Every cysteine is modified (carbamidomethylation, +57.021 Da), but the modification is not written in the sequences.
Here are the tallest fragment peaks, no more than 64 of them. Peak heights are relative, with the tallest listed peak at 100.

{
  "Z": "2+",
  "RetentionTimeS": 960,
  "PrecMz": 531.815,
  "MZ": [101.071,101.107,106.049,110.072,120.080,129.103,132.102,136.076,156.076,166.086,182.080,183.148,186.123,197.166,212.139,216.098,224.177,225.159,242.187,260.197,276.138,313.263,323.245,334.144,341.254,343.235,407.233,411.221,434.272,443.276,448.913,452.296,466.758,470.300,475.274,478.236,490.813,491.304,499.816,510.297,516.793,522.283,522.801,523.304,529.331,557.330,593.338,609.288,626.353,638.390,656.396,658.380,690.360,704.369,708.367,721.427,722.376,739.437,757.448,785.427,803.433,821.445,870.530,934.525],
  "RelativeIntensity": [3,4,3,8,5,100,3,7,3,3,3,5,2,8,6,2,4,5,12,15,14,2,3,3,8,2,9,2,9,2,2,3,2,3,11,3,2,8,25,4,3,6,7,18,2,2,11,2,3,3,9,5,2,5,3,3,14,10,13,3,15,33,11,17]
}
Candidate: KLVESVM(ox)KL
Assignment confidence: very high, 99%
Molecular formula: C47H87N11O14S
Cleavages seen: 8 of 8
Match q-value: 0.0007
From protein: A-kinase anchor protein 4 (AKAP4, Q5JQC9)
Precursor neutral mass: 1061.615 Da
Peptide ends: one end was not made by the enzyme
Stretches of unproven order: none
Fragment annotation:
132.10 → y1 +L
260.20 → y2 +K
407.23 → y3 +M(ox)
593.34 → y5 +SV
722.38 → y6 +E
821.45 → y7 +V
411.22 → y7++
934.53 → y8 +L
242.19 → b2 +KL
341.25 → b3 +V
470.30 → b4 +E
557.33 → b5 +S
656.40 → b6 +V
803.43 → b7 +M(ox)
343.24 → y3-CH4SO
658.38 → y6-CH4SO
704.37 → y6-H2O
757.45 → y7-CH4SO
870.53 → y8-CH4SO
224.18 → b2-H2O
225.16 → b2-NH3
323.25 → b3-H2O
638.39 → b6-H2O
739.44 → b7-CH4SO
785.43 → b7-H2O
101.11 → a1
313.26 → a3
529.33 → a5
499.82 → p-CH4SO++
523.30 → p-NH3++
276.14 → int M(ox)K
334.14 → int SVM(ox)

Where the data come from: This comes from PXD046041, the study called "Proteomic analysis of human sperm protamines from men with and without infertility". Source organism: Homo sapiens. The study assesses protamine isoforms and post-translational modifications in human sperm to find how they differ in infertile men with reduced sperm motility or low sperm count. Sperm from fertile normozoospermic men, infertile asthenozoospermic men and infertile oligoasthenoteratozoospermic men were analysed by top-down and bottom-up LC-MS. These bottom-up runs digest gel-isolated protamine bands with trypsin, chymotrypsin or elastase. Experimental condition: material: sperm; extract: acid-extracted protamines, gel bands of protamine 1 and 2. Peptides were produced with chymotrypsin as the protease. Instrument used: Orbitrap Fusion Lumos.